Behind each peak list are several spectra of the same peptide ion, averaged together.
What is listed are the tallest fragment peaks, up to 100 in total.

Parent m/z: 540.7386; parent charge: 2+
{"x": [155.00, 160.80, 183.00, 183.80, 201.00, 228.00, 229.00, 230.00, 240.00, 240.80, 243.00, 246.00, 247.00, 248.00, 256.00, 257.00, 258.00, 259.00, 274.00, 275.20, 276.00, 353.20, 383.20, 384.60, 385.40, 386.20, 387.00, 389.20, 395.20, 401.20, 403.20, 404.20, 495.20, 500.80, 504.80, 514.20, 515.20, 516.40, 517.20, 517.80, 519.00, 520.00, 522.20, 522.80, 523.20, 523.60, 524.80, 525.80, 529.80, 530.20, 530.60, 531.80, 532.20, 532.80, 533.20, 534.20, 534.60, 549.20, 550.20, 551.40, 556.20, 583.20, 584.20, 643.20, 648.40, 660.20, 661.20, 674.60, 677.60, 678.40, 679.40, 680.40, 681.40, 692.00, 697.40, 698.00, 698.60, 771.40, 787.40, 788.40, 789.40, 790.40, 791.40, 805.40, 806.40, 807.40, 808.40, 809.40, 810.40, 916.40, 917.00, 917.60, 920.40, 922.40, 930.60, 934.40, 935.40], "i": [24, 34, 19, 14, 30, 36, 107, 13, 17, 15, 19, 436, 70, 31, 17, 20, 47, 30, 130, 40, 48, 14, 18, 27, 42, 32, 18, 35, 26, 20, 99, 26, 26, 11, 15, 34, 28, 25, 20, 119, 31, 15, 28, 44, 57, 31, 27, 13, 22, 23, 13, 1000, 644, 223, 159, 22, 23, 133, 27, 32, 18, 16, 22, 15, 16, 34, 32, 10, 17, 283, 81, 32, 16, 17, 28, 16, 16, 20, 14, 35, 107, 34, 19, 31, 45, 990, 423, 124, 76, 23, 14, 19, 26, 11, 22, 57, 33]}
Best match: C[Carbamidomethyl]IEEC[Carbamidomethyl]IEK
Chance of being right: 0.99
PTMs: carbamidomethylation on C1 and carbamidomethylation on C5
Theoretical neutral mass: 1079.4627 Da
Cleavages seen: 7 of 7
What each peak is:
246.00,a2+
274.00,b2+
276.00,y2+
389.20,y3+
403.20,b3+
514.20,b4-H2O+
531.80,parent-H2O++
549.20,y4+
550.20,y4+ isotope
660.20,y5-H2O+
678.40,y5+
679.40,y5+ isotope
789.40,y6-H2O+
805.40,b6+
807.40,y6+
808.40,y6+ isotope
916.40,b7-H2O+
920.40,y7+
934.40,b7+
935.40,b7+ isotope

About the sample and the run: Species: Danio rerio. Acquired with CID fragmentation. Fragments were measured at unit resolution, so match them within 0.5 m/z.